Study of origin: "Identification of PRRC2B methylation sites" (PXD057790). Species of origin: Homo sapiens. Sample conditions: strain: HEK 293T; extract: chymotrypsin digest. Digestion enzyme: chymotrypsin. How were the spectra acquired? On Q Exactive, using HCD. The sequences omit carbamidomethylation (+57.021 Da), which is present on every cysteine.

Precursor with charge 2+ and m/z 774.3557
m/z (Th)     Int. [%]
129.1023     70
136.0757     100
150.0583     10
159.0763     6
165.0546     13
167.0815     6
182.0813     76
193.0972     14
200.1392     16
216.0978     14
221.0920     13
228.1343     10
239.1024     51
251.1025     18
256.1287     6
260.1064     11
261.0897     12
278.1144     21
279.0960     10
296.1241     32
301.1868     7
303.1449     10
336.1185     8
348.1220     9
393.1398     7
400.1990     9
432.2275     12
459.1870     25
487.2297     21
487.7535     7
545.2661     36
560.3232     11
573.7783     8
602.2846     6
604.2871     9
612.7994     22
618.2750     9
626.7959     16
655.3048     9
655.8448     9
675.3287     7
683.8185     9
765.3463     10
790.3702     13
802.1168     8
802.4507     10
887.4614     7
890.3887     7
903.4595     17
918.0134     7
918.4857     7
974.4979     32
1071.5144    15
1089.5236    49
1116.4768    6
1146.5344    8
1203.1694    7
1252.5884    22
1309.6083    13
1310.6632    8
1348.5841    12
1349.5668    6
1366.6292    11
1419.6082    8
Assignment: KATMKDDLADYGGY
Probability correct: 99%
Modifications: none | Chemical formula: C67H102N16O24S | Error: -0.3 ppm | From protein: Eukaryotic translation initiation factor 3 subunit J (EIF3J, O75822) | Protein positions: 233-246 | Stretches of unproven order: none
Interpreted peaks: 136.0757 = imm Y | 182.0813 = y(1)+ | 200.1392 = b(2)+ | 221.0920 = y(2)-H2O+ | 239.1024 = y(2)+ | 251.1025 = int DY-CO | 278.1144 = y(3)-H2O+ | 279.0960 = int DY | 296.1241 = y(3)+ | 301.1868 = b(3)+ | 336.1185 = int DYG | 393.1398 = int DYGG | 432.2275 = b(4)+ | 459.1870 = y(4)+ | 487.7535 = b(9)++ | 545.2661 = b(10)++ | 560.3232 = b(5)+ | 626.7959 = b(11)++ | 655.3048 = b(12)++ | 683.8185 = b(13)++ | 765.3463 = parent-H2O++ | 790.3702 = b(7)+ | 903.4595 = b(8)+ | 974.4979 = b(9)+ | 1071.5144 = b(10)-H2O+ | 1089.5236 = b(10)+ | 1116.4768 = y(10)+ | 1252.5884 = b(11)+ | 1309.6083 = b(12)+ | 1366.6292 = b(13)+ | 1419.6082 = y(13)+